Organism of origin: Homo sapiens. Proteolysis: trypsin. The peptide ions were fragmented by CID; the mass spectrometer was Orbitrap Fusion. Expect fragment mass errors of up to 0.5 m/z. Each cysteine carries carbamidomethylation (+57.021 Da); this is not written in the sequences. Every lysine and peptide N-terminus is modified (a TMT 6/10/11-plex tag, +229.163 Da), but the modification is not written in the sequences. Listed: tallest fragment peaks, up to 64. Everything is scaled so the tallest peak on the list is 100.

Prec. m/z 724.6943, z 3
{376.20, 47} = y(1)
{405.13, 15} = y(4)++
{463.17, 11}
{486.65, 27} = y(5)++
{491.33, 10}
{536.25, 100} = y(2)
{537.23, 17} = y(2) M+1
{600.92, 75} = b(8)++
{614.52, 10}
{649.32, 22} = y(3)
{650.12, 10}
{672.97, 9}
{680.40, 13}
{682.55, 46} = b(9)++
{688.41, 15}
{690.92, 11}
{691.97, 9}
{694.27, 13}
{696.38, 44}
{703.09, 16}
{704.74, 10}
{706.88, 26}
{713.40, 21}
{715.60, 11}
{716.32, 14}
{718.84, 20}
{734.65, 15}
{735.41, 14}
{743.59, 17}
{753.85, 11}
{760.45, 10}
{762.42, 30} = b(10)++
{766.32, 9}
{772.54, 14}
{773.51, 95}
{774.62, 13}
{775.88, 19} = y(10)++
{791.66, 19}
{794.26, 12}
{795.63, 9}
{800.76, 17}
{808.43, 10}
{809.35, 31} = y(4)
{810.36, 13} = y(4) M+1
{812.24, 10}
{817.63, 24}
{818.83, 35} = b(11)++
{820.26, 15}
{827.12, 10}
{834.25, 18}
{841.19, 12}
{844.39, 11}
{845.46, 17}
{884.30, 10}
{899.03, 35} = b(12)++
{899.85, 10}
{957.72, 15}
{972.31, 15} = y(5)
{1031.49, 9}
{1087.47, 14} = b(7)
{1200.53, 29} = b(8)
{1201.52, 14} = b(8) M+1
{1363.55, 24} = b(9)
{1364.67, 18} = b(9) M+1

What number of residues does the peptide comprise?
13 residues in total.

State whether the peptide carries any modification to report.
No, none.

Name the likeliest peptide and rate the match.
YNDNFFGLYCICK (confidence 99%)

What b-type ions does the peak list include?
b7, b8, b9, b10, b11 and b12.

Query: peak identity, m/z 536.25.
The annotation at m/z 536.25 is y(2), which stands for the last 2 residues (CK), charge 1+.

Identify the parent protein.
Putative E3 ubiquitin-protein ligase UBR7 (UBR7, Q8N806), residues 126 to 138.

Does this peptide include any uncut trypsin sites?
It has none.